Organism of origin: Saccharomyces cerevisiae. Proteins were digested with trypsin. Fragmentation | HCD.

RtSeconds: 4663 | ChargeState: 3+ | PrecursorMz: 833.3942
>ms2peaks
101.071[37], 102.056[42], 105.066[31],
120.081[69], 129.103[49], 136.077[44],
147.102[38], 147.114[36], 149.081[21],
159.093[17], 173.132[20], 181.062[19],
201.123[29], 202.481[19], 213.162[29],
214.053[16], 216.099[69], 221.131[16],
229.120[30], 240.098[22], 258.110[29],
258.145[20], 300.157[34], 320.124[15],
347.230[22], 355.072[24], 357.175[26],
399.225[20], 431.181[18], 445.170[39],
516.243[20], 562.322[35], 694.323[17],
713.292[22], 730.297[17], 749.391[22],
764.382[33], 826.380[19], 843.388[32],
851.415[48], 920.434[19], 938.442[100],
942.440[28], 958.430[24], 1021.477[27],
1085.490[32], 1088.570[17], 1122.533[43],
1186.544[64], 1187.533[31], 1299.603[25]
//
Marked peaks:
mz,ion
101.07,imm. Q
102.06,imm. E
129.10,y1-H2O
147.11,y1
216.10,b2
300.16,int(DAL)
347.23,y3
399.23,int(VDAL)
445.17,b4
562.32,y5
730.30,b7
764.38,y7
843.39,b8
851.42,y8
920.43,y9-H2O
938.44,y9
942.44,b9
1021.48,y10-CH4SO
1085.49,y10
1122.53,y11-CH4SO
1186.54,y11
1299.60,y12
Shortlist:
1. SQNDVDALVEQLTM[Oxidation]SSSDSQSIK [0.99]
Calculated mass: 2497.1490 Da | Matched intensity: 54% | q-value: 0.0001 | Source protein: Mitochondrial chaperone TCM62 (TCM62, P38228) | Location: 170-192 | Taxon: Saccharomyces cerevisiae | Observed mass: 2497.161 Da | Order not shown by the fragments: S1-Q2, N3-D4, V5-A7, E10-Q11, S17-D18, S19-Q20, S21-I22